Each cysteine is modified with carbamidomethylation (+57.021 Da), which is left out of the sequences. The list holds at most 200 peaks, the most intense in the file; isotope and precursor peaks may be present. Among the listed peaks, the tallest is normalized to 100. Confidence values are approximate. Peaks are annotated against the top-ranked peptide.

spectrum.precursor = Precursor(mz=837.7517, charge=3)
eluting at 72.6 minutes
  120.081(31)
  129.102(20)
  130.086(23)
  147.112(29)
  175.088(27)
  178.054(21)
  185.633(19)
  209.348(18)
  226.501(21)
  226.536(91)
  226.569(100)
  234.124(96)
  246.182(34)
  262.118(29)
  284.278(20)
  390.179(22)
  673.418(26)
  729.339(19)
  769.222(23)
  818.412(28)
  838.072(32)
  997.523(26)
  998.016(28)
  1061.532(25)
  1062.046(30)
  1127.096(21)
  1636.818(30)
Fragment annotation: 147.112 [y1]; 246.182 [y2]; 673.418 [y6]; 818.412 [y15++]; 997.523 [y19++]; 1061.532 [y21++]; 262.118 [b2]; 390.179 [b3]; 129.102 [y1-H2O]; 130.086 [y1-NH3]; 234.124 [a2]; 120.081 [F immonium]; 998.016 [y19++ isotope]
Matches:
1. NFQGATGSITFDENGDAIKDAIVK, 90%
Modified residues: none | Elemental formula: C109H171N29O39 | Calculated mass: 2510.2289 Da | Precursor error: +1.7 ppm | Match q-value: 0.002 | Protein's organism: Fervidobacterium islandicum | Stretches of unproven order: N1-F2, G4-A5, T6-I9, T10-I18, K19-I22

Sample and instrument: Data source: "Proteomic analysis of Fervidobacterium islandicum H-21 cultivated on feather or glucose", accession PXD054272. Sample species: Fervidobacterium islandicum. The study asks which enzymes the thermophilic anaerobe Fervidobacterium islandicum H-21 uses to degrade feather keratin. Cells were grown with chicken feather or glucose as sole carbon source, and the cellular proteome and exoproteome were compared by label-free shotgun proteomics. Recorded for this sample: strain: H-21; genome: CP126499. The protease here was trypsin. MS/MS acquired on Orbitrap Exploris 480.